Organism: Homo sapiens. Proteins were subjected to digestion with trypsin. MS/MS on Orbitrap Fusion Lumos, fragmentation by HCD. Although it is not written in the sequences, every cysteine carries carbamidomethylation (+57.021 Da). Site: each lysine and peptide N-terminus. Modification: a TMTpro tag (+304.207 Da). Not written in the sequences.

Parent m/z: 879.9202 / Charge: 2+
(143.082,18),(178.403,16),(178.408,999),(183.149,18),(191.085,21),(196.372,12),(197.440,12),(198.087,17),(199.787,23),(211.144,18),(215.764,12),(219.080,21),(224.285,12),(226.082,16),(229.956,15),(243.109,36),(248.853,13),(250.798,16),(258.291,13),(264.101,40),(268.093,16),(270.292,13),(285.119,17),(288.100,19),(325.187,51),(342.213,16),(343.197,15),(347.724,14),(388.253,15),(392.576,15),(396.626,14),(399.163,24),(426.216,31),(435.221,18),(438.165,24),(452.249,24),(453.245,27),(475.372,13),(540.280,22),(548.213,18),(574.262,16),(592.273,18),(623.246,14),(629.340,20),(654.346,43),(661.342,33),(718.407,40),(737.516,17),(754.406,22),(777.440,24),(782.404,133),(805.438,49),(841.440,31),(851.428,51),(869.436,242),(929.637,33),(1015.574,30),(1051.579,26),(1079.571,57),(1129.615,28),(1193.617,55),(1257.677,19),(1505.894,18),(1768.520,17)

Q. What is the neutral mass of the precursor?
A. 1757.826 Da, from (m/z − 1.00728) × 2.

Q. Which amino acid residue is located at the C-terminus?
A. Residue: asparagine (N).

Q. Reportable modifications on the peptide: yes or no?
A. Yes. Modification entry: oxidation on M1.

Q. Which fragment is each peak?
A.
y_2	264.101
y_4	438.165
b_1	452.249
b_3	654.346
b_4	782.404
b_5	869.436
b_7	1079.571
b_8	1193.617
y_5-H2O	548.213
b_4-CH4SO	718.407
b_5-CH4SO	805.438
b_5-H2O	851.428
b_7-CH4SO	1015.574
b_8-CH4SO	1129.615
b_9-CH4SO	1257.677
a_4	754.406
a_5	841.440
a_7	1051.579
internal PLN	325.187
internal PLNQ	453.245
internal PLNQS	540.280

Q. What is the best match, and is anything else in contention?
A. M(ox)TTQSPLNQSSMN
How sure: 99%